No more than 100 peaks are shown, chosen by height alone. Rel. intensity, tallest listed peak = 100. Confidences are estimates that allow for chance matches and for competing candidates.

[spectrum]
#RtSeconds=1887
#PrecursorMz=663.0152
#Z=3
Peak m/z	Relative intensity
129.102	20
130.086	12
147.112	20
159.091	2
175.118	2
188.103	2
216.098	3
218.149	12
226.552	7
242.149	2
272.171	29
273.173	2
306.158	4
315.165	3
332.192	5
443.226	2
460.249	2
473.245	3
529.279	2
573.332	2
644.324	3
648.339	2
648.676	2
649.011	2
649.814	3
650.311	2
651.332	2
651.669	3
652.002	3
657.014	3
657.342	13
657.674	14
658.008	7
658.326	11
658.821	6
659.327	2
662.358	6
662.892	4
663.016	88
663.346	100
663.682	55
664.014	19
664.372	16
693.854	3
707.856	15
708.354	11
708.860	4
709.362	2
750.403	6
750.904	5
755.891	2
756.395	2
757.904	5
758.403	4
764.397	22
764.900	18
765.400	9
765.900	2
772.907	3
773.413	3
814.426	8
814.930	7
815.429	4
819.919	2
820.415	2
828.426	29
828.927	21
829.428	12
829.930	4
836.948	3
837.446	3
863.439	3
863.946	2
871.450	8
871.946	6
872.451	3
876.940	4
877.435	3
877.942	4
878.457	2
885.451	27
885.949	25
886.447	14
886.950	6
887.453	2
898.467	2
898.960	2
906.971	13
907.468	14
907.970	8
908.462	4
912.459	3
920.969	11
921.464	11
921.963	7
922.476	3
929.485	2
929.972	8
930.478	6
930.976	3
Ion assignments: 147.11 -> y1 | 218.15 -> y2 | 332.19 -> y3 | 460.25 -> y4 | 573.33 -> y5 | 757.90 -> y13++ | 216.10 -> b2 | 473.25 -> b4 | 814.43 -> b7 | 529.28 -> b9++ | 658.33 -> b11++ | 707.86 -> b12++ | 764.40 -> b13++ | 828.43 -> b14++ | 885.45 -> b15++ | 920.97 -> b16++ | 129.10 -> y1-H2O | 130.09 -> y1-NH3 | 315.17 -> y3-NH3 | 443.23 -> y4-NH3 | 649.81 -> b11-NH3++ | 755.89 -> b13-NH3++ | 819.92 -> b14-NH3++ | 876.94 -> b15-NH3++ | 912.46 -> b16-NH3++ | 188.10 -> a2 | 657.01 -> precursor-H2O+++ | 657.34 -> precursor-NH3+++ | 663.02 -> precursor+++ | 242.15 -> internal-LQ | 650.31 -> b11-NH3++ M+1 | 657.67 -> precursor-NH3+++ M+1 | 658.01 -> precursor-NH3+++ M+2 | 663.35 -> precursor+++ M+1 | 663.68 -> precursor+++ M+2 | 664.01 -> precursor+++ M+3 | 708.35 -> b12++ M+1 | 708.86 -> b12++ M+2 | 709.36 -> b12++ M+3 | 756.40 -> b13-NH3++ M+1 | 758.40 -> y13++ M+1 | 764.90 -> b13++ M+1 | 765.40 -> b13++ M+2 | 765.90 -> b13++ M+3 | 815.43 -> b7 M+1 | 820.42 -> b14-NH3++ M+1 | 828.93 -> b14++ M+1 | 829.43 -> b14++ M+2 | 829.93 -> b14++ M+3 | 877.44 -> b15-NH3++ M+1 | 877.94 -> b15-NH3++ M+2 | 885.95 -> b15++ M+1 | 886.45 -> b15++ M+2 | 886.95 -> b15++ M+3 | 921.46 -> b16++ M+1 | 921.96 -> b16++ M+2
Interpretation: NTTRPMLSREEVLQNAK [99%]
Modifications: none | Monoisotopic mass: 1986.0317 Da | Precursor mass error: -4.0 ppm | Explained intensity: 76% | Bonds covered: 10 of 16 | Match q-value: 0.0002 | Protein match: Tyrosine--tRNA ligase (tyrS, H9UEM8) | Position in protein: 90-106 | Protein's organism: Fervidobacterium pennivorans | Residues the ladder does not order: N1-T2, T3-R4, P5-L7, S8-R9

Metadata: The sample was taken from Fervidobacterium pennivorans DSM 9078. Experimental condition: strain: DSM 9078; genome: CP003260. Digest: trypsin. Spectrometer: Orbitrap Exploris 480.